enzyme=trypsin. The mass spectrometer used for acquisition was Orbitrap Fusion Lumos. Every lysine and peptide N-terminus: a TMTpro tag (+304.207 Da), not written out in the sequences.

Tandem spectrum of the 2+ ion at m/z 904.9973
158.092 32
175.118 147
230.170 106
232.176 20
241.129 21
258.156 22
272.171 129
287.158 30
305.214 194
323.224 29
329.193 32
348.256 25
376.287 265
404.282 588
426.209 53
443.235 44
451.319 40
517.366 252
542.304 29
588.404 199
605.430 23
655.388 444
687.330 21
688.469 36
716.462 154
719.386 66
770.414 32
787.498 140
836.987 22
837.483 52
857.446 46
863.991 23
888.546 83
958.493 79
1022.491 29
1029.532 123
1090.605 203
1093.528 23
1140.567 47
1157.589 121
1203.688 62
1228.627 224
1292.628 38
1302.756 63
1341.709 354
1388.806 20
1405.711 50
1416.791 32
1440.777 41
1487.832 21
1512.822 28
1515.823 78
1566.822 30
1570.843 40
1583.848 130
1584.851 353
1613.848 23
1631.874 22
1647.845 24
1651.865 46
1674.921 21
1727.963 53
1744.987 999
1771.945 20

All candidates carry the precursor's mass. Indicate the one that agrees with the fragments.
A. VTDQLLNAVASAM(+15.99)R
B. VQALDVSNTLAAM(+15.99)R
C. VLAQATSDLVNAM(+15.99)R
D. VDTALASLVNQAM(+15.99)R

(C)

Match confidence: 0.99
Peak assignments: 175.12 [y1]; 719.39 [y6]; 1022.49 [y9]; 1093.53 [y10]; 1292.63 [y12]; 1405.71 [y13]; 404.28 [b1]; 517.37 [b2]; 588.40 [b3]; 716.46 [b4]; 787.50 [b5]; 888.55 [b6]; 1090.61 [b8]; 1203.69 [b9]; 1302.76 [b10]; 1416.79 [b11]; 1487.83 [b12]; 158.09 [y1-17]; 258.16 [y2-64]; 329.19 [y3-64]; 443.24 [y4-64]; 542.30 [y5-64]; 655.39 [y6-64]; 770.41 [y7-64]; 857.45 [y8-64]; 958.49 [y9-64]; 1029.53 [y10-64]; 1157.59 [y11-64]; 1228.63 [y12-64]; 1341.71 [y13-64]; 376.29 [a1]; 688.47 [a4]; 1388.81 [a11]; 305.21 [cleaved tag]